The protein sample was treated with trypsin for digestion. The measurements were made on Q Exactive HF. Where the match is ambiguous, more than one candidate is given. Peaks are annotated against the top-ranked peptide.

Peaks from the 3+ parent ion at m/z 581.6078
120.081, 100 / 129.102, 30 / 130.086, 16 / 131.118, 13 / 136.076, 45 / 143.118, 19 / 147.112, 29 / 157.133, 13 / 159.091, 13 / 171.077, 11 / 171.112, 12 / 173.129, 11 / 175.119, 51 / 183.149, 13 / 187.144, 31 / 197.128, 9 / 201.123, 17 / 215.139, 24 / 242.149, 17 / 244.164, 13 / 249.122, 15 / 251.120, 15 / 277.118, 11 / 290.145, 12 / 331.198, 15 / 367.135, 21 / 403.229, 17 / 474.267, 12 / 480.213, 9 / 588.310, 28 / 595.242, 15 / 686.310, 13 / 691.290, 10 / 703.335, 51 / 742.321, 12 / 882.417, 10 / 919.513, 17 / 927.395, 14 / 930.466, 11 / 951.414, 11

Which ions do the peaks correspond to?
175.119 -> y1+ +R; 290.145 -> y2+ +D; 403.229 -> y3+ +I; 474.267 -> y4+ +A; 588.310 -> y5+ +N; 703.335 -> y6+ +D; 930.466 -> y9+ +GGI; 367.135 -> b3+ +DNH; 480.213 -> b4+ +I; 595.242 -> b5+ +D; 742.321 -> b6+ +F; 927.395 -> b9+ +AGG; 686.310 -> y6-NH3+; 143.118 -> GI-CO internal; 171.112 -> GI internal; 120.081 -> imm(F)

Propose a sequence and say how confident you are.
1) DNHIDFAGGIDNAIDR, 99%

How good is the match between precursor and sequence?
We calculate m/z 581.6079, so the error is -0.2 ppm.